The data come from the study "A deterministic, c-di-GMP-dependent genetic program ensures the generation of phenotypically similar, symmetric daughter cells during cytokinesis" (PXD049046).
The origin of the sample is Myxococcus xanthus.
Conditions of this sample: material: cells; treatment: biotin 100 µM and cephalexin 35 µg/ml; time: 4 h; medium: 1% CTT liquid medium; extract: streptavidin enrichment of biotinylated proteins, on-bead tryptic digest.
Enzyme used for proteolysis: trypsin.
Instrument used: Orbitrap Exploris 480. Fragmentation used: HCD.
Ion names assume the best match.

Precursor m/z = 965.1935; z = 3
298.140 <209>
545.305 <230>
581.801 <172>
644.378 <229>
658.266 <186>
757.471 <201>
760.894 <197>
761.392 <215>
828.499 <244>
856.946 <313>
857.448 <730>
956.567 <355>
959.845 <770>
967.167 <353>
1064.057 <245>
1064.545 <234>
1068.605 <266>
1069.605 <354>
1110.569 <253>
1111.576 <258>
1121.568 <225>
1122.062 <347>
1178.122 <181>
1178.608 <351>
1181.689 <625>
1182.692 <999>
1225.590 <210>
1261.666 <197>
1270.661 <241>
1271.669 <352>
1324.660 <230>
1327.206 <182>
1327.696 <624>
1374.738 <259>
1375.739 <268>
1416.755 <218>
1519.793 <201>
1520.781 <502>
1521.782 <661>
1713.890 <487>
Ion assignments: y5 545.305; y6 644.378; y7 757.471; y8 828.499; y9 956.567; y17++ 856.946; b10 1068.605; b11 1181.689; y27-NH3++ 1374.738; internal-PAE 298.140; b10 isotope 1069.605
Candidate: KLITDLQAQGIPAEGSTDVQALVDLAAR (very likely)
Calculated mass: 2892.5557 Da | Source protein: UDP-N-acetylmuramate:L-alanyl-gamma-D-glutamyl-meso-diaminopimelate ligase (mpl, Q1DB17) | Protein positions: 412-439 | Taxon: Myxococcus xanthus | Residues the ladder does not order: K1-G10, P12-V19, D24-R28